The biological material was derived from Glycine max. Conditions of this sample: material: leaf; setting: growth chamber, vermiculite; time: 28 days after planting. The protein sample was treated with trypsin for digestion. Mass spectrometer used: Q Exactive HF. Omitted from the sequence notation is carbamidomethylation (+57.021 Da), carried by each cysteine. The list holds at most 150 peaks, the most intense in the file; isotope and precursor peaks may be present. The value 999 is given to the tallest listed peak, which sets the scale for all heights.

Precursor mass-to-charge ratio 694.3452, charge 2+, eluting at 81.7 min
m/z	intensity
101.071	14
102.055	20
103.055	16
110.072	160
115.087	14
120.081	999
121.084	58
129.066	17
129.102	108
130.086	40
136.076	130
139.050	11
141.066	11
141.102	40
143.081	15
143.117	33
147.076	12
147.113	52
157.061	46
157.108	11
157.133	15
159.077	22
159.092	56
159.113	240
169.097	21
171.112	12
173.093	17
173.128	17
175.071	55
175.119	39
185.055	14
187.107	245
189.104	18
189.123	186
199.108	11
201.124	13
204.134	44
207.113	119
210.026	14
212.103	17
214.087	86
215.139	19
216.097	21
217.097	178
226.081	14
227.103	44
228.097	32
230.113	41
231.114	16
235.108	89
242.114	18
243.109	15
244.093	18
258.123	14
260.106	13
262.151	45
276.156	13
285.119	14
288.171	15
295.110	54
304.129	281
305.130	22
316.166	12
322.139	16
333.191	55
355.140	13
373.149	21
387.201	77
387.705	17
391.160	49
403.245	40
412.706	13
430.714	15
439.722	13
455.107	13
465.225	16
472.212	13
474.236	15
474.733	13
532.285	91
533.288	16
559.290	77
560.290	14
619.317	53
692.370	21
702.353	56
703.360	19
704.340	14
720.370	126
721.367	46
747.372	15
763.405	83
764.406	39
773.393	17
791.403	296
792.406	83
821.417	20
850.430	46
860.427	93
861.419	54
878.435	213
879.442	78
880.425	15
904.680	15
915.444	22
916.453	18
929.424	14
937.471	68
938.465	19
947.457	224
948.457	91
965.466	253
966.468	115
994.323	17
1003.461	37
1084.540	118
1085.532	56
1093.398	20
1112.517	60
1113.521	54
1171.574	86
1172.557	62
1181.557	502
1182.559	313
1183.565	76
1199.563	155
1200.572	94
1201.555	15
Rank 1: RFVESTASSFSVA
Probability: 0.99
Mods: none
Precursor error: -1.5 ppm
Intensity explained: 73%
Bonds covered: 9 of 12
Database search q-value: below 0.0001
Assignments: imm. E at 102.055 | imm. F at 120.081 | imm. F iso1 at 121.084 | int AS-H2O at 141.066 | int SS-CO at 147.076 | int SS-H2O at 157.061 | int AS at 159.077 | int SV-CO at 159.113 | int SV-H2O at 169.097 | y2-H2O at 171.112 | int TA at 173.093 | int SS at 175.071 | int SV at 187.107 | y2 at 189.123 | int SF-CO at 207.113 | int SF-H2O at 217.097 | int SF at 235.108 | y3 at 276.156 | int SSF-H2O at 304.129 | int SSF-H2O iso1 at 305.130 | int SSF at 322.139 | b7-H2O++ at 387.201 | b7-H2O++ iso1 at 387.705 | b3 at 403.245 | b8-H2O++ at 430.714 | b8++ at 439.722 | b9-H2O++ at 474.236 | b9-H2O++ iso1 at 474.733 | b4 at 532.285 | b4 iso1 at 533.288 | b5 at 619.317 | a6 at 692.370 | b6-H2O at 702.353 | b6-H2O iso1 at 703.360 | b6 at 720.370 | b6 iso1 at 721.367 | a7 at 763.405 | a7 iso1 at 764.406 | b7-H2O at 773.393 | b7 at 791.403 | b7 iso1 at 792.406 | b8-H2O at 860.427 | b8-NH3 at 861.419 | b8 at 878.435 | b8 iso1 at 879.442 | a9 at 937.471 | b9-H2O at 947.457 | b9-H2O iso1 at 948.457 | b9 at 965.466 | b9 iso1 at 966.468 | a11 at 1171.574 | b11-H2O at 1181.557 | b11-H2O iso1 at 1182.559 | b11-H2O iso2 at 1183.565 | b11 at 1199.563 | b11 iso1 at 1200.572